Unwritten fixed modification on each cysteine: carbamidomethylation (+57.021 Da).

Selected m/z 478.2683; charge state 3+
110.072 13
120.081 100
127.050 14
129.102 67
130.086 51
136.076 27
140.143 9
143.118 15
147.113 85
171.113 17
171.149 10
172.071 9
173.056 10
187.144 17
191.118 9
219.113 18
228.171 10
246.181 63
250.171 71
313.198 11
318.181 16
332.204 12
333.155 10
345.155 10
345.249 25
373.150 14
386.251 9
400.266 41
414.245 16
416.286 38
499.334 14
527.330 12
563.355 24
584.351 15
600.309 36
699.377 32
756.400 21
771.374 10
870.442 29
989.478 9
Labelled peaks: [(147.113, "y1 +K"), (246.181, "y2 +V"), (345.249, "y3 +V"), (416.286, "y4 +A"), (563.355, "y5 +F"), (313.198, "b3 +VGR"), (414.245, "b4 +T"), (527.330, "b5 +I"), (584.351, "b6 +G"), (699.377, "b7 +D"), (756.400, "b8 +G"), (870.442, "b9 +N"), (130.086, "y1-17"), (228.171, "y2-18"), (129.102, "a2"), (386.251, "a4"), (499.334, "a5"), (143.118, "internal-IG-28"), (171.113, "internal-IG"), (172.071, "internal-GN"), (173.056, "internal-GD"), (191.118, "internal-FA-28"), (219.113, "internal-FA"), (318.181, "internal-FAV"), (333.155, "internal-NFA"), (120.081, "F immonium")]
Best match: VGRTIGDGNFAVVK
Probability correct: 99%
Modified residues: none; Formula: C63H105N19O19; Precursor error: -0.2 ppm; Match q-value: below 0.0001; Source protein: Serine/threonine-protein kinase DCLK1 (Dclk1, Q9JLM8); Organism: Mus musculus; Precursor neutral mass: 1431.783 Da; Order not fixed by the main ion series: V1-R3

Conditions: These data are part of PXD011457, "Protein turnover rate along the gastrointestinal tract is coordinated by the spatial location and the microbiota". Species: Mus musculus. Sample details: fraction: SAX fraction pH 11. Proteins were digested with trypsin. Note that fragmentation was by HCD.